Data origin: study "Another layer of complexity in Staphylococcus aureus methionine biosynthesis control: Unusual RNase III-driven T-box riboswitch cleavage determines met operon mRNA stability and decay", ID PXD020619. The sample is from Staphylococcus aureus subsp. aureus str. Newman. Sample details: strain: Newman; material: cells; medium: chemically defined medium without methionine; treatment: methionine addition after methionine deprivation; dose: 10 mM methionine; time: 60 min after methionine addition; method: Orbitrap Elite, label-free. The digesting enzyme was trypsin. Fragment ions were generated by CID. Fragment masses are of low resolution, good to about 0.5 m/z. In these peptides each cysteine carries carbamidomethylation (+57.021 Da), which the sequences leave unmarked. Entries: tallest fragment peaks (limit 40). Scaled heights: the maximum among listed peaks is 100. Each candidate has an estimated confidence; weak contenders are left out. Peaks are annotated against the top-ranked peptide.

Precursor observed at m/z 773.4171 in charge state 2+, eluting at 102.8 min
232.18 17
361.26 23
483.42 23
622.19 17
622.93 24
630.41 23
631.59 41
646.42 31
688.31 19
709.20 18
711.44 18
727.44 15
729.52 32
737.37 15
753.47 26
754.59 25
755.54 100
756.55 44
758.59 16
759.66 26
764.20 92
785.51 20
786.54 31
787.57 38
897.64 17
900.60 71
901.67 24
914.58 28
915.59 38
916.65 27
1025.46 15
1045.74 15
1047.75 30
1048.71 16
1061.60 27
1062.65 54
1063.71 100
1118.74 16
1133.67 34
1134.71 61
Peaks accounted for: y2 = 232.18 | y3 = 361.26 | b5 = 483.42 | y11-H2O^2+ = 622.93 | b6 = 630.41 | b7 = 759.66 | precursor-H2O^2+ = 764.20 | y7 = 787.57 | y9-H2O = 1045.74 | y9 = 1063.71 | y10 = 1134.71
Candidates:
1. LGIQAFEP(ox)TLVEGR (confidence 0.70)
2. anything else (confidence 0.30)
Neutral mass: 1544.820 Da